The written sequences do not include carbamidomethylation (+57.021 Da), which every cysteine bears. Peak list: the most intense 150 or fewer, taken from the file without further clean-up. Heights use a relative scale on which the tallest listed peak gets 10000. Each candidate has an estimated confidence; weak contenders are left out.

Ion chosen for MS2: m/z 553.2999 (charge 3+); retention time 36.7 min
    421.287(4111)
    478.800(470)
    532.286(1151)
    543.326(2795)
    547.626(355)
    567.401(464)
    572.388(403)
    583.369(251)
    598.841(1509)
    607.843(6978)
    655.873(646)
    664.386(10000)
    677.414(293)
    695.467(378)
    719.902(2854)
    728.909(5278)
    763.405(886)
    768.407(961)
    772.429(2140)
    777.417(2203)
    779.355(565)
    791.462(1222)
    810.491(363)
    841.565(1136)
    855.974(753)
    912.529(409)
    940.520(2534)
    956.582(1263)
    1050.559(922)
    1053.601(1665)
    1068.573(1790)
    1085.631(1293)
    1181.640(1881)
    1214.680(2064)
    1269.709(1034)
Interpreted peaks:
| m/z | ion |
|---|---|
| 421.29 | y7²⁺ |
| 478.80 | y8²⁺ |
| 543.33 | y9²⁺ |
| 547.63 | precursor-NH3³⁺ |
| 598.84 | y10-H2O²⁺ |
| 607.84 | y10²⁺ |
| 655.87 | y11-NH3²⁺ |
| 664.39 | y11²⁺ |
| 719.90 | y12-H2O²⁺ |
| 728.91 | y12²⁺ |
| 772.43 | y13²⁺ |
| 841.57 | y7 |
| 1085.63 | y9 |
| 1214.68 | y10 |
Proposed peptide: NSELEEDLRIALQK
Assignment confidence: 99%
Modified residues: none
Calculated mass: 1656.8683 Da
Matched intensity: 66%
Backbone bonds with an ion: 7 of 13
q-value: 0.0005
Neutral mass: 1656.878 Da
Stretches of unproven order: L8-K14

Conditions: Sample organism: Arabidopsis thaliana. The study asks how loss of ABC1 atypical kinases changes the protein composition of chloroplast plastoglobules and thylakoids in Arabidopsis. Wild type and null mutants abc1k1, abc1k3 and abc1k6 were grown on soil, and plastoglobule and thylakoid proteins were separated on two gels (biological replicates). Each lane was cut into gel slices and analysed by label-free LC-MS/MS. Sample conditions: strain: Col-0; time: 2.5 weeks growth; medium: soil, 16 hour photoperiod. The protease here was trypsin. MS used: Q Exactive.